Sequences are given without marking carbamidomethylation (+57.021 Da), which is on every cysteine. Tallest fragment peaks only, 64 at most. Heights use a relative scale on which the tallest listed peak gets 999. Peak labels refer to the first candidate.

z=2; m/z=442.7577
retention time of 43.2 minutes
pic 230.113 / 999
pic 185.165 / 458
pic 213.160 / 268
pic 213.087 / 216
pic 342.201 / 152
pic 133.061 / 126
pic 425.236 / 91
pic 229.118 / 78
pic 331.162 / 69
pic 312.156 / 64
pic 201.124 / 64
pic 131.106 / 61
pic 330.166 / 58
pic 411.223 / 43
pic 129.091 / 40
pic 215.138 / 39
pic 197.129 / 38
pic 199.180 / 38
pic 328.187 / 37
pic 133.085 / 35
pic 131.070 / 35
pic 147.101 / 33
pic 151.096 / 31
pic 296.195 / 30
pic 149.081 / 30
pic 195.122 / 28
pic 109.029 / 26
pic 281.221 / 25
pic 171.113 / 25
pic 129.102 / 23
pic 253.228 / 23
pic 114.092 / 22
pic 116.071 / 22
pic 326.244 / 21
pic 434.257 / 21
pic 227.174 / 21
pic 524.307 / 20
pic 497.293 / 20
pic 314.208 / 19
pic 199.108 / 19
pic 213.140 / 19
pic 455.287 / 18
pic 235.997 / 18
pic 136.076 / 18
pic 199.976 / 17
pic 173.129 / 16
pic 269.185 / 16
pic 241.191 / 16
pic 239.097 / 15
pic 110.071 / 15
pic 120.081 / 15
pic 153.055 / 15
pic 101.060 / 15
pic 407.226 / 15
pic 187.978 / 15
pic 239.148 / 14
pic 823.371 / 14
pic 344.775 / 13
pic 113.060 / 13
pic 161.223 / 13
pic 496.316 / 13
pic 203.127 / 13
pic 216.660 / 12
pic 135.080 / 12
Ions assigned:
133.061  y1 +N
230.113  y2 +P
331.162  y3 +T
213.160  b2 +VI
326.244  b3 +L
213.087  y2-17
185.165  a2
171.113  int(TP-28)
197.129  int(LT-18)
199.108  int(TP)
199.180  int(IL-28)
201.124  int(LD-28)
215.138  int(LT)
227.174  int(IL)
229.118  int(LD)
312.156  int(DLT-18)
330.166  int(DLT)
342.201  int(ILD)
455.287  int(ILDL)
Peptide matches:
1) VILDLTPN	95%
Modifications: none; Calculated monoisotopic mass: 883.5015 Da; Share of listed intensity explained: 72%; Source protein: Amino acid transporter heavy chain SLC3A2 (SLC3A2, P08195); Species: Homo sapiens; Observed mass: 883.501 Da; Specificity: one end was not made by the enzyme; Order not fixed by the main ion series: V1-I2, D4-L5

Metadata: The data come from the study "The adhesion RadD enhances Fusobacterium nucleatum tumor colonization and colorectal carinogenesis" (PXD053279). Species: Homo sapiens. Sample conditions: strain: HCT116 (prey membrane proteins); material: streptavidin pull-down eluate; genotype: wild type F. nucleatum bait; treatment: bait: biotinylated F. nucleatum membrane proteins. For digestion, trypsin was used. Instrument and fragmentation method: Q Exactive HF, HCD.